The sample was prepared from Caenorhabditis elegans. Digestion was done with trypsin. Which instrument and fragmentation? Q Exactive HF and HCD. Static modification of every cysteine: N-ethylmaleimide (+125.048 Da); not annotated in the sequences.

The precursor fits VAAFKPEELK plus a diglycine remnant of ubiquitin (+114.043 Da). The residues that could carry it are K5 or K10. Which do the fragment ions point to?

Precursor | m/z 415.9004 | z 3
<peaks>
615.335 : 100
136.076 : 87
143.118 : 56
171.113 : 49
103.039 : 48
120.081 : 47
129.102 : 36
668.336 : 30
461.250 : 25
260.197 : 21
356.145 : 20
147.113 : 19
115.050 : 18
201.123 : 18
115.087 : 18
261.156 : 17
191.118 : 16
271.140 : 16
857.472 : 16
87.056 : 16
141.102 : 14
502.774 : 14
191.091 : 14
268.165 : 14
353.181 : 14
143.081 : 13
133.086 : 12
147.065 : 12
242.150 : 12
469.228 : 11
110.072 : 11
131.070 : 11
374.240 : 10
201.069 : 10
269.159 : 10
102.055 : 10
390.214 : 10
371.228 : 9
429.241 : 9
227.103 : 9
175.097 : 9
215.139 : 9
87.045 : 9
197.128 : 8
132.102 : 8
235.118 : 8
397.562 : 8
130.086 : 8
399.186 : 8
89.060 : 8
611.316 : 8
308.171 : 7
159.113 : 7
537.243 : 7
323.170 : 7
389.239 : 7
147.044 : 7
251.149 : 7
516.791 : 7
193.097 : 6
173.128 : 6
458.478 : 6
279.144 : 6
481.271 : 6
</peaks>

Compatible with y1 at 147.113, y2 at 260.197 and y5 at 615.335: K5. Not compatible: K10. The residue carrying it is K5: VAAFK(+114.04)PEELK.

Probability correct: 99%
Explained peaks: imm E (102.055), imm F (120.081), y1-H2O (129.102), y1-NH3 (130.086), a2 (143.118), y1 (147.113), b2 (171.113), b3 (242.150), y2 (260.197), y5++ (308.171), int PEE (356.145), y3-H2O (371.228), y3 (389.239), y6++ (429.241), int AFK(+114.04) (461.250), int PEEL (469.228), y7++ (502.774), y5 (615.335), y6 (857.472)